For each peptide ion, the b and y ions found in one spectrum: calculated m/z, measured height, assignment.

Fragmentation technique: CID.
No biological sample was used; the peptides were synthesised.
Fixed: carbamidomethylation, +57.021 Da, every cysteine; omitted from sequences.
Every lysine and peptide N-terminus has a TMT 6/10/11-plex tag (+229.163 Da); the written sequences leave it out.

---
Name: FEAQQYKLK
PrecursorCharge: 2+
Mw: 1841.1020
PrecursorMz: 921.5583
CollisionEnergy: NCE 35
msms:
  376.28: 56.01  # y1
  377.24: 30.00  # b1
  489.36: 39.99  # y2
  505.34: 5.00  # y4++
  506.28: 87.01  # b2
  569.37: 5.00  # y5++
  577.32: 36.01  # b3
  633.40: 18.01  # y6++
  668.92: 74.02  # y7++
  677.38: 49.00  # b7++
  705.38: 54.00  # b4
  733.92: 79.98  # b8++
  833.44: 58.01  # b5
  846.62: 77.00  # y3
  996.50: 37.99  # b6
  1009.68: 60.99  # y4
  1137.74: 54.98  # y5
  1265.80: 47.00  # y6
  1336.84: 66.99  # y7
  1353.76: 64.99  # b7
  1465.88: 47.00  # y8
  1466.84: 100.00  # b8

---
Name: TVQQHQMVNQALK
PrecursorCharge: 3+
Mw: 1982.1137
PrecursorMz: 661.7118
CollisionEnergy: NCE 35
msms:
  331.22: 4.88  # b1
  344.73: 4.88  # y4++
  376.28: 41.46  # y1
  412.23: 9.75  # b5++
  430.29: 2.44  # b2
  476.26: 85.35  # b6++
  489.36: 56.10  # y2
  541.78: 58.54  # b7++
  558.34: 4.88  # b3
  560.40: 46.34  # y3
  580.84: 7.32  # y8++
  591.32: 100.00  # b8++
  648.34: 46.34  # b9++
  649.37: 14.64  # y9++
  686.40: 17.08  # b4
  688.46: 24.39  # y4
  712.37: 48.78  # b10++
  713.40: 31.71  # y10++
  747.89: 85.35  # b11++
  777.42: 7.32  # y11++
  802.50: 53.66  # y5
  804.43: 41.46  # b12++
  823.46: 31.71  # b5
  901.57: 21.95  # y6
  951.52: 4.88  # b6
  1032.61: 21.95  # y7
  1160.67: 2.44  # y8
  1181.63: 2.44  # b8

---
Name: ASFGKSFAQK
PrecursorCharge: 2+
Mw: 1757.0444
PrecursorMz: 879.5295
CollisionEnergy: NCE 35
msms:
  301.21: 6.00  # b1
  376.28: 100.00  # y1
  388.24: 10.00  # b2
  405.24: 4.00  # y5++
  475.30: 23.00  # b5++
  504.33: 21.00  # y2
  518.81: 5.00  # b6++
  535.31: 9.00  # b3
  575.37: 18.01  # y3
  583.87: 3.00  # y6++
  592.33: 8.00  # b4
  612.38: 8.00  # y7++
  627.87: 9.00  # b8++
  685.91: 29.00  # y8++
  691.90: 18.01  # b9++
  722.44: 30.00  # y4
  729.43: 47.00  # y9++
  809.47: 33.01  # y5
  949.59: 21.00  # b5
  1036.62: 12.00  # b6
  1166.73: 10.00  # y6
  1183.69: 13.00  # b7
  1223.75: 23.00  # y7
  1254.72: 21.00  # b8
  1370.82: 12.00  # y8
  1382.78: 34.01  # b9
  1457.85: 18.99  # y9

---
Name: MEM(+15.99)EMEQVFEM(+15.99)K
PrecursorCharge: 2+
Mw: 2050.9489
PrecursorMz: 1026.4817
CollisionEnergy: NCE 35
msms:
  490.25: 100.00  # b2
  799.42: 100.00  # y4
  898.49: 100.00  # y5
  1253.54: 100.00  # b8